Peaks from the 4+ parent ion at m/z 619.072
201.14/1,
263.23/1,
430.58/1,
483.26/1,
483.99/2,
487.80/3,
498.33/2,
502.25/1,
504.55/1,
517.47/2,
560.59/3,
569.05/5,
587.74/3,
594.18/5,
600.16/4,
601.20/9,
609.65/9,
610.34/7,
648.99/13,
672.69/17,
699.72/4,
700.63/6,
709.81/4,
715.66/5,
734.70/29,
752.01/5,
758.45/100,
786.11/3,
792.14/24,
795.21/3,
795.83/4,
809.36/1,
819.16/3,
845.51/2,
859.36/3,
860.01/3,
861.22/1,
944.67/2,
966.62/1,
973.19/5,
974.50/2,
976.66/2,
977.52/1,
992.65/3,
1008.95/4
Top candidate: VTAGEAGGITQHIGAYQIENDGK[+8.0142]K[+8.0142], high, 90%
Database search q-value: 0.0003; Protein: Translation initiation factor IF-2 (infB, A6QGG8); Protein positions: 234-257; Species: Staphylococcus aureus; Residues the ladder does not order: G4-E5, G7-I9, T10-K24
Marked peaks:
* 609.65 = b13-H2O^2
* 648.99 = y18^3
* 672.69 = y19^3
* 734.70 = y21^3
* 758.45 = y22^3
* 792.14 = y23^3
* 859.36 = y15^2
* 973.19 = y18^2

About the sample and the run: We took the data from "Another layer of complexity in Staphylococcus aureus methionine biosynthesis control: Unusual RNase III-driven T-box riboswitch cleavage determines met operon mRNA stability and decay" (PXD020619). Taxon: Staphylococcus aureus subsp. aureus str. Newman. Sample conditions: strain: Newman; material: cells; medium: chemically defined medium without methionine; treatment: methionine addition after methionine deprivation; dose: 10 mM methionine. The proteins were cleaved with trypsin. Low-resolution MS/MS; allow 0.5 m/z on fragment masses.